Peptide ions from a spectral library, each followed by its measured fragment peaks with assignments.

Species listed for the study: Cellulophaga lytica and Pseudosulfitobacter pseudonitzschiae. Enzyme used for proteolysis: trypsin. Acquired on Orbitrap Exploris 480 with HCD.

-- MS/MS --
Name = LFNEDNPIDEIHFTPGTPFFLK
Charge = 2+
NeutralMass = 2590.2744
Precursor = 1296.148
#mass;I(rel);ion
120.081;9;immonium F
129.103;7;y1-H2O
144.078;8;
147.114;8;y1
233.165;12;a2
244.094;9;internal NE
245.129;12;internal PF
260.198;11;y2
261.160;8;b2
359.121;10;internal NED
375.203;9;b3
392.199;16;internal PFF
407.267;23;y3
455.216;6;internal PIDE
473.161;7;internal NEDN
504.245;8;b4
505.279;6;internal PFFL
506.190;7;internal FNED
619.270;14;b5
647.317;6;internal PGTPFF
651.387;75;y5
688.294;6;
705.336;7;
716.289;14;b6-NH3
733.315;19;b6
752.437;7;y6
813.343;7;b7-NH3
830.370;8;b7
888.490;7;y8-H2O
906.510;100;y8
926.431;6;b8-NH3
929.991;24;y16 2+
943.449;8;b8
949.479;12;
953.479;6;
987.009;22;y17 2+
1007.557;42;y9
1045.021;7;
1058.487;9;b9
1067.500;6;
1109.552;8;
1154.626;29;y10
1166.568;18;b20 2+
1170.493;7;b10-NH3
1187.527;11;b10
1220.594;7;
1274.647;10;y11-NH3
1287.144;12;precursor-H2O 2+
1287.648;38;precursor-NH3 2+
1288.131;37;
1291.683;52;y11
1300.609;8;b11
1404.775;13;y12
1437.641;14;
1438.675;14;
1533.804;12;y13
1584.731;18;b13
1648.828;10;y14
1649.827;15;y14 isotope
1668.782;7;
1685.807;15;b14
1686.787;17;
1858.983;11;y16
1859.986;15;y16 isotope
Probability correct: 0.99

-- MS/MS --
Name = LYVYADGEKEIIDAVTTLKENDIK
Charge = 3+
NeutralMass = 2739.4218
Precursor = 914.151
#mass;I(rel);ion
101.564;7;
120.081;10;
129.102;26;y1-H2O
130.086;14;y1-NH3
136.076;32;immonium Y
147.113;33;y1
191.085;7;
219.081;7;
235.145;9;internal YV-CO
242.187;7;y2-H2O
249.160;62;a2
260.197;62;y2
263.140;10;internal YV
277.119;7;
277.155;100;b2
376.226;40;b3
489.267;7;y4
495.186;8;
531.297;13;y9 2+
539.286;6;b4
600.299;12;y5-H2O
610.321;6;b5
616.354;10;y11 2+
618.312;16;y5
725.347;8;b6
746.407;28;y6
755.381;14;b13 2+
789.081;18;y21 3+
790.894;10;b14 2+
802.389;10;
804.920;8;
822.104;23;y22 3+
856.435;6;
859.495;18;y7
876.450;7;y23 3+
908.794;8;
916.020;8;
960.544;25;y8
971.461;8;
972.485;9;
1008.550;23;y18 2+
1053.528;8;
1061.584;53;y9
1066.065;21;y19 2+
1101.591;31;y20 2+
1102.079;37;
1103.061;11;
1134.531;7;
1160.650;15;y10
1168.545;16;b10
1183.114;43;y21 2+
1183.613;68;b21 2+
1224.127;6;y22-NH3 2+
1231.691;12;y11
1232.655;48;y22 2+
1241.133;27;b22 2+
1241.624;47;b22 2+ isotope
1281.641;17;b11
1314.682;8;
1332.737;6;
1346.718;18;y12
1459.791;10;y13
1509.751;6;b13
1580.786;6;b14
Probability correct: 0.99

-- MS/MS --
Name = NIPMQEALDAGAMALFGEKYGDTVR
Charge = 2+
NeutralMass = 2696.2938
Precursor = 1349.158
#mass;I(rel);ion
137.348;5;
149.967;6;
175.119;8;y1
191.672;5;
200.139;16;a2
229.103;6;internal PM
246.930;5;
258.112;5;
325.190;9;b3
357.160;19;internal PMQ
375.235;19;y3
486.203;20;internal PMQE
547.284;12;y5
557.238;20;internal PMQEA
670.330;6;
710.348;13;y6
713.342;8;
767.341;8;b7-NH3
784.370;10;b7
785.348;27;
838.434;14;y7
856.399;6;
1024.501;21;y9
1139.067;5;
1171.584;22;y10
1172.570;7;
1226.600;8;y23-H2O 2+
1227.094;13;y23-NH3 2+
1235.596;100;y23 2+
1284.658;17;y11
1292.652;6;
1340.648;19;precursor-NH3 2+
1341.706;5;
1355.699;16;y12
1486.733;9;y13
1487.757;7;
1614.799;18;y15
1685.832;19;y16
1687.807;6;
1800.891;11;
1914.942;6;
Probability correct: 0.99

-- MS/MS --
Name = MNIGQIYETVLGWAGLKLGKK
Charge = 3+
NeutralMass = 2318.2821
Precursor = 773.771
#mass;I(rel);ion
104.053;45;immonium M
129.103;8;y1-H2O
147.113;6;y1
149.286;5;
151.524;6;
159.092;8;immonium W
186.087;10;internal GQ
200.139;11;internal NI-CO
201.069;15;
228.134;8;internal NI
229.066;15;b2-NH3
238.669;5;
246.090;100;b2
252.157;10;
299.172;16;internal IGQ
315.283;6;
332.227;6;y3
359.173;14;b3
416.194;7;b4
475.221;8;
519.272;7;
573.409;6;y5
585.878;9;y11 2+
668.450;7;
674.953;6;
743.513;18;y7
750.449;11;y14 2+
768.409;6;
814.548;26;y8
831.986;55;y15 2+
888.533;36;y16 2+
889.022;26;
953.059;17;
972.568;8;y18-NH3 2+
981.067;89;y18 2+
1000.643;9;y9
1013.413;6;
1037.618;35;y19 2+
1057.662;47;y10
1094.626;10;y20 2+
1095.137;17;y20 2+ isotope
1170.741;39;y11
1269.788;15;y12
1370.841;8;y13
1499.905;10;y14
Probability correct: 0.99

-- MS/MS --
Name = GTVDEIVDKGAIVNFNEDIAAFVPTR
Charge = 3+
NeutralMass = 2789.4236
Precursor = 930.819
#mass;I(rel);ion
120.081;11;immonium F
129.103;4;
159.077;5;b2
175.119;6;y1
214.119;6;internal VN
234.124;6;internal NF-CO
240.135;8;b3-H2O
244.094;6;internal NE
245.078;5;internal DE
262.118;8;internal NF
356.193;10;y3-NH3
359.122;6;internal NED
373.172;4;b4
373.220;81;y3
457.224;4;
472.289;36;y4
484.204;7;b5-H2O
502.217;12;b5
506.187;7;internal FNED
543.273;6;b11 2+
584.342;17;
587.305;5;a6
597.288;10;b6-H2O
603.208;4;
615.301;12;b6
619.357;39;y5
620.231;9;
683.408;8;
690.395;57;y6
696.353;6;b7-H2O
698.383;4;
714.373;9;b7
719.299;5;
761.431;100;y7
779.919;7;b15 2+
797.451;4;
829.400;6;b8
845.441;4;
874.517;25;y8
901.460;4;b17 2+
901.961;5;b17 2+ isotope
941.483;4;
957.488;4;b9
958.975;4;b18 2+
981.522;4;y18 2+
989.541;36;y9
1014.511;7;b10
1039.541;5;
1040.558;4;
1057.557;5;a11
1085.548;38;b11
1088.569;9;y20 2+
1118.585;24;y10
1145.616;6;
1198.630;40;b12
1215.610;5;y11-NH3
1232.629;37;y11
1267.156;5;y23 2+
1297.695;20;b13
1379.691;9;y12
1380.710;10;
1411.739;7;b14
1476.714;4;y13-NH3
1493.735;15;y13
Probability correct: 0.99

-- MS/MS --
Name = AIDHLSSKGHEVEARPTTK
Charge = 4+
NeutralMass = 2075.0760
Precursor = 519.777
#mass;I(rel);ion
110.071;29;immonium H
129.102;25;y1-H2O
130.087;12;y1-NH3
147.113;16;y1
157.134;70;a2
185.129;17;b2
225.099;7;internal DH-CO
244.166;27;
253.093;29;internal DH
267.110;16;internal HE
337.203;38;y6 2+
366.178;17;internal IDH
389.874;13;y10 3+
408.882;18;y11 3+
437.216;9;b4
444.987;12;y16 4+
445.241;9;y16 4+ isotope
446.262;5;y4
451.261;19;y8 2+
469.245;12;
469.493;8;
473.746;22;y17 4+
473.997;31;y17 4+ isotope
495.221;5;internal HEVE
496.234;7;
497.516;6;
502.018;19;y18 4+
502.269;25;y18 4+ isotope
506.771;6;y9-H2O 2+
509.024;6;
509.606;17;y14 3+
511.274;12;
515.274;24;precursor-H2O 4+
515.526;25;precursor-NH3 4+
523.772;10;b10 2+
545.770;5;
547.297;17;y15 3+
550.297;13;b5
584.313;14;y10 2+
587.310;8;
588.295;10;b11 2+
592.983;43;y16 3+
610.316;7;b17 3+
612.820;20;y11 2+
619.652;6;
625.325;23;
629.330;6;
631.326;100;y17 3+
634.668;9;
638.331;15;
643.997;24;b18 3+
650.000;12;
659.382;7;
669.015;13;y18 3+
673.393;8;y6
677.362;6;
702.347;13;b13 2+
702.847;14;b13 2+ isotope
763.904;28;y14 2+
772.467;24;
802.443;13;y7
820.442;27;y15 2+
901.513;25;y8
1030.553;8;y9
Probability correct: 0.99